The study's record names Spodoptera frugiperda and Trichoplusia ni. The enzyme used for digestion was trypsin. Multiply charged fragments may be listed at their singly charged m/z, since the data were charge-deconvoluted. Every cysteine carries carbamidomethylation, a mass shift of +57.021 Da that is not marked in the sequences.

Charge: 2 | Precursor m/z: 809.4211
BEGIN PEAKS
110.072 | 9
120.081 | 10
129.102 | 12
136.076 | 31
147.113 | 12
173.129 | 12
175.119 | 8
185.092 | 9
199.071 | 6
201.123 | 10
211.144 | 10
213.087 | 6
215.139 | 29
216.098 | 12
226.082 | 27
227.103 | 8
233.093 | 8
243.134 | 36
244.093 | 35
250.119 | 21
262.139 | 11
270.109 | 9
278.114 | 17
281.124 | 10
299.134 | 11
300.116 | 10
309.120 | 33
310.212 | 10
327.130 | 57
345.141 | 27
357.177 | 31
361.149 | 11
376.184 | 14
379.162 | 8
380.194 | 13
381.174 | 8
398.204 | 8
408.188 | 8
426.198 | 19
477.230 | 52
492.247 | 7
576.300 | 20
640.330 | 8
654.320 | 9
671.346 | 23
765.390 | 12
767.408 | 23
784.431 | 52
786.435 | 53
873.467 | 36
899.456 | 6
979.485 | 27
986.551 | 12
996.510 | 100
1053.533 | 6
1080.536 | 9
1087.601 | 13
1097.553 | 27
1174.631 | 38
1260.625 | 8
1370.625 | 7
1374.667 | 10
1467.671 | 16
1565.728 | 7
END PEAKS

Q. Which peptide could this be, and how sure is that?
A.
#1 ENTVSTLSPLVTNDK	0.99

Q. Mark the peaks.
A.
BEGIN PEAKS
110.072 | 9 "?"
120.081 | 10 "?"
129.102 | 12 "y1-H2O"
136.076 | 31 "?"
147.113 | 12 "y1"
173.129 | 12 "?"
175.119 | 8 "?"
185.092 | 9 "?"
199.071 | 6 "?"
201.123 | 10 "?"
211.144 | 10 "?"
213.087 | 6 "?"
215.139 | 29 "?"
216.098 | 12 "a2"
226.082 | 27 "b2-H2O"
227.103 | 8 "?"
233.093 | 8 "?"
243.134 | 36 "?"
244.093 | 35 "b2"
250.119 | 21 "?"
262.139 | 11 "y2"
270.109 | 9 "?"
278.114 | 17 "?"
281.124 | 10 "?"
299.134 | 11 "?"
300.116 | 10 "?"
309.120 | 33 "?"
310.212 | 10 "internal-PLV"
327.130 | 57 "b3-H2O"
345.141 | 27 "b3"
357.177 | 31 "?"
361.149 | 11 "?"
376.184 | 14 "y3"
379.162 | 8 "?"
380.194 | 13 "?"
381.174 | 8 "?"
398.204 | 8 "?"
408.188 | 8 "?"
426.198 | 19 "b4-H2O"
477.230 | 52 "y4"
492.247 | 7 "?"
576.300 | 20 "y5"
640.330 | 8 "internal-PLVTND"
654.320 | 9 "?"
671.346 | 23 "?"
765.390 | 12 "?"
767.408 | 23 "?"
784.431 | 52 "?"
786.435 | 53 "y7"
873.467 | 36 "y8"
899.456 | 6 "?"
979.485 | 27 "?"
986.551 | 12 "y9"
996.510 | 100 "?"
1053.533 | 6 "?"
1080.536 | 9 "?"
1087.601 | 13 "y10"
1097.553 | 27 "?"
1174.631 | 38 "y11"
1260.625 | 8 "?"
1370.625 | 7 "?"
1374.667 | 10 "?"
1467.671 | 16 "?"
1565.728 | 7 "?"
END PEAKS